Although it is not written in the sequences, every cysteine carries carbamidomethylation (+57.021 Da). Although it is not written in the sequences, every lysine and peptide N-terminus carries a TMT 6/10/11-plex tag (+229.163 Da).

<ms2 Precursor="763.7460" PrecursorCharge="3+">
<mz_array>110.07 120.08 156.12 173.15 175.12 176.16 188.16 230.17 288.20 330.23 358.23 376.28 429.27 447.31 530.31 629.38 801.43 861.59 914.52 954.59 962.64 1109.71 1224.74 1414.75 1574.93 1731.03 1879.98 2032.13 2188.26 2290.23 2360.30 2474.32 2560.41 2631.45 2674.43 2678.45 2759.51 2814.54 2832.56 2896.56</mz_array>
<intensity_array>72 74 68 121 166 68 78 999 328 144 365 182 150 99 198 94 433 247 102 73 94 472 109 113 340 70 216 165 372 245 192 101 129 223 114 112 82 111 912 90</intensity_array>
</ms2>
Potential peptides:
1. YEELQSLAGKHGDDLR (low)
Assigned peaks: {"y1": 175.12, "y2": 288.20, "y15-NH3": 1879.98, "imm. H": 110.07, "tag ion": 230.17}

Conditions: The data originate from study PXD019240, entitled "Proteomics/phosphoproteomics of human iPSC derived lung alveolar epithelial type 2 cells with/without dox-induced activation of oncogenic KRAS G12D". The sample is from Homo sapiens. Protein cleavage by trypsin. Analysis was carried out on Q Exactive HF-X. These are deconvoluted peaks, so an ion of higher charge, the precursor included, can appear at its 1+ m/z.